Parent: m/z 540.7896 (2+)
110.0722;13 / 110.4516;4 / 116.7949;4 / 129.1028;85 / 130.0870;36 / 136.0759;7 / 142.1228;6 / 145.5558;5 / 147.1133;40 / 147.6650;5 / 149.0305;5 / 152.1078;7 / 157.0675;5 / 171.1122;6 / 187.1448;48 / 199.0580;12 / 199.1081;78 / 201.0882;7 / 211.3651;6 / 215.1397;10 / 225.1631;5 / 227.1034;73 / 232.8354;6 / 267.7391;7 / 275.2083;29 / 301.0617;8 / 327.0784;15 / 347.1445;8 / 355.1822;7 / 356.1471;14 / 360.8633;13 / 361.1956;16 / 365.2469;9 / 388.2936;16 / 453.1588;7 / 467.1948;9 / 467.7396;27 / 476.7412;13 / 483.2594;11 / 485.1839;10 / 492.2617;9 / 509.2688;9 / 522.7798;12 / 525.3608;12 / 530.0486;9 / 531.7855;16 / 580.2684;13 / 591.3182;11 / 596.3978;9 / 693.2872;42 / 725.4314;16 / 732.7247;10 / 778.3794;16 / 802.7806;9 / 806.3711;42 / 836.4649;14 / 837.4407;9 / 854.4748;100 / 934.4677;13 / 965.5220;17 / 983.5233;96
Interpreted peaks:
- 147.1133: y1
- 275.2083: y2
- 388.2936: y3
- 596.3978: y5
- 725.4314: y6
- 854.4748: y7
- 983.5233: y8
- 492.2617: y8++
- 227.1034: b2
- 356.1471: b3
- 485.1839: b4
- 693.2872: b6
- 347.1445: b6++
- 806.3711: b7
- 934.4677: b8
- 467.7396: b8++
- 129.1028: y1-H2O
- 130.0870: y1-NH3
- 836.4649: y7-H2O
- 837.4407: y7-NH3
- 483.2594: y8-H2O++
- 199.1081: a2
- 778.3794: a7
- 531.7855: parent-H2O++
- 201.0882: internal-EA
- 110.0722: Imm-H
Leading candidate: PEEEAHLKK
Match confidence: confident, 99%
Mods: none
Elemental formula: C47H77N13O16
Calculated monoisotopic mass: 1079.5611 Da
Error: +3.3 ppm
Share of listed intensity explained: 70%
Taxon: Homo sapiens
Measured neutral mass: 1079.565 Da
Order not shown by the fragments: A5-H6

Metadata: Sample species: Homo sapiens. Fragmented by HCD.